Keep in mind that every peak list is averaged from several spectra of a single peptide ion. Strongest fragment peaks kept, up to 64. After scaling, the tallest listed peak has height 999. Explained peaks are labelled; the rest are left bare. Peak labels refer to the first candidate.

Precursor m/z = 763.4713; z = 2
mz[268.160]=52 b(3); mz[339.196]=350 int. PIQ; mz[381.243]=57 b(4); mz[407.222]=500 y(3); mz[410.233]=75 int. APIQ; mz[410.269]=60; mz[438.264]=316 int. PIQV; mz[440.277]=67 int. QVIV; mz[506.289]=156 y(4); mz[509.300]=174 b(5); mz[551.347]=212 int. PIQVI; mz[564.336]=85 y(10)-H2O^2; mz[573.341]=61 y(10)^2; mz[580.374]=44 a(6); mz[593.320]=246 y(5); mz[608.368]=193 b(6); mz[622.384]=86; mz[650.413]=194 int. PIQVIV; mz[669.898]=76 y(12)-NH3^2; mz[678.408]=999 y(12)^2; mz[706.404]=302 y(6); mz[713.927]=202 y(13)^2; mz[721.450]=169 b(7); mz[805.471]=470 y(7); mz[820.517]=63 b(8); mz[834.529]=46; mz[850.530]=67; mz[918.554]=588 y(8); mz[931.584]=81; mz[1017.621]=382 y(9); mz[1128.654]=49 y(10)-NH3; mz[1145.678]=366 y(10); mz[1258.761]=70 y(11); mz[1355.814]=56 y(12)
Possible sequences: {"VAPIQVIVISVPYK": "high"}
Modified residues: none | Formula: C74H124N16O18 | Calculated monoisotopic mass: 1524.9280 Da | Share of listed intensity explained: 95% | Cleavages seen: 11 of 13

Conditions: The biological material was derived from Zea mays. Method used for fragmentation: CID.